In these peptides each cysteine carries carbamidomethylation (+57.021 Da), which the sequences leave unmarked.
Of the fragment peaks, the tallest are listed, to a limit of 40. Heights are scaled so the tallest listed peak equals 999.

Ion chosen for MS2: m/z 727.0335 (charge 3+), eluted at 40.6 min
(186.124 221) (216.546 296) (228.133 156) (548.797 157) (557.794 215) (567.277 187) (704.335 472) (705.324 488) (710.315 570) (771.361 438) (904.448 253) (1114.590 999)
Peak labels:
186.124  a2
548.797  y9-H2O++
557.794  y9++
567.277  y4
704.335  y5
771.361  b7
904.448  y7
1114.590  y9
Possible peptides:
#1 NVKEGQDFFPLTVHYQEK (90%)
Chemical formula: C100H147N25O30 | Monoisotopic mass: 2178.0746 Da | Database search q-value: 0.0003 | Precursor neutral mass: 2178.079 Da | Order taken from the database: N1-D7, P10-L11, T12-V13, Y15-K18

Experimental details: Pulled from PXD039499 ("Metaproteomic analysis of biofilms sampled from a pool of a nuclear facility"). Sample conditions: organism: biofilm bacterial community (Sphingomonas, Caulobacter, Acidovorax); material: biofilm scraped from pool wall; setting: storage pool for radioactive materials in a nuclear facility. Proteins were subjected to digestion with trypsin. Acquired on Q Exactive HF.